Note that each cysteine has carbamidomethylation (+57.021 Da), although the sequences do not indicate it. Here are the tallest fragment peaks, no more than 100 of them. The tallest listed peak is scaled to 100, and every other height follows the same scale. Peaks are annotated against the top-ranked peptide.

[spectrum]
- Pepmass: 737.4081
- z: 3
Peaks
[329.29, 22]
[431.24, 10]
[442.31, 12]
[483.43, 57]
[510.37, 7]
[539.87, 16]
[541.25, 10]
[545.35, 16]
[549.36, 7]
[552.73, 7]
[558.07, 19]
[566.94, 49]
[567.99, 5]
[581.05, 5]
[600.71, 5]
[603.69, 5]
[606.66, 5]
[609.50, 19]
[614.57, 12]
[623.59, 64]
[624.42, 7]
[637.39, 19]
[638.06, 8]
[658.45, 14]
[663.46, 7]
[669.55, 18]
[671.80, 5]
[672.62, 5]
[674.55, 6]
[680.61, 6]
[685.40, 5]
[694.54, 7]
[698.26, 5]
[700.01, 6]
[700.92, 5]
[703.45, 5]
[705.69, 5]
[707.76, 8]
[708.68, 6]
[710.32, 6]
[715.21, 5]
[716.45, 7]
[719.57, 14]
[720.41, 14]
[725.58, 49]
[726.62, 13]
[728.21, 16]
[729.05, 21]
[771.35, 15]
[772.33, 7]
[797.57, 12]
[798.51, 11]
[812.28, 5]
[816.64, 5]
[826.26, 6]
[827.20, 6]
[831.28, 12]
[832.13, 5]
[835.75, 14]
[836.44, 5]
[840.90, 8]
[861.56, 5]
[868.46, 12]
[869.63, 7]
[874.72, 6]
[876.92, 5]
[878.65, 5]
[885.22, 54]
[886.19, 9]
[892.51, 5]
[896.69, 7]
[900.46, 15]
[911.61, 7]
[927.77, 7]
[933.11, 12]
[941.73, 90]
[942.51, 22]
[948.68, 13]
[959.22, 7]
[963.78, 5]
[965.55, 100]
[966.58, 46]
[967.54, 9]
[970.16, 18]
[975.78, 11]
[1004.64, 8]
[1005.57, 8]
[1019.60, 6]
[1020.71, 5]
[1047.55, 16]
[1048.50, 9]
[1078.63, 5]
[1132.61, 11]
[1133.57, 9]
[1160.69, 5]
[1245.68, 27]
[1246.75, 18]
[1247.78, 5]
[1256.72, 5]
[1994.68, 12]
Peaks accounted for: 329.29 [y3 +GPR], 442.31 [y4 +L], 541.25 [y5 +V], 797.57 [y7 +QQ], 868.46 [y8 +A], 965.55 [y9 +P], 483.43 [y9²⁺], 1078.63 [y10 +L], 539.87 [y10²⁺], 725.58 [y13²⁺ +LMQ], 861.56 [y15²⁺ +RD], 975.78 [y17²⁺ +LD], 1004.64 [b8], 1132.61 [b9 +Q], 566.94 [b9²⁺], 1245.68 [b10 +L], 623.59 [b10²⁺], 707.76 [b12²⁺ +PA], 771.35 [b13²⁺ +Q], 835.75 [b14²⁺ +Q], 885.22 [b15²⁺ +V], 941.73 [b16²⁺ +L], 970.16 [b17²⁺ +G], 558.07 [b9-H2O²⁺], 614.57 [b10-H2O²⁺], 669.55 [y6 or y12²⁺], 869.63 [y8 M+1], 966.58 [y9 M+1], 1133.57 [b9 M+1], 1246.75 [b10 M+1]
Putative IDs: {"LFLDRDLMQLPAQQVLGPR": 0.99}
Formula: C99H164N28O27S; Precursor error: -0.8 ppm; Matched intensity: 58%; Measured neutral mass: 2209.202 Da; Stretches of unproven order: L1-F2, L3-D4, R5-D6, L7-M8, P18-R19

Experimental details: The biological material was derived from Magallana gigas. Recorded for this sample: material: gill mitochondria; extract: phosphoprotein-enriched mitochondrial proteins. The proteins underwent trypsin digestion. Fragment tolerance: 0.5 m/z.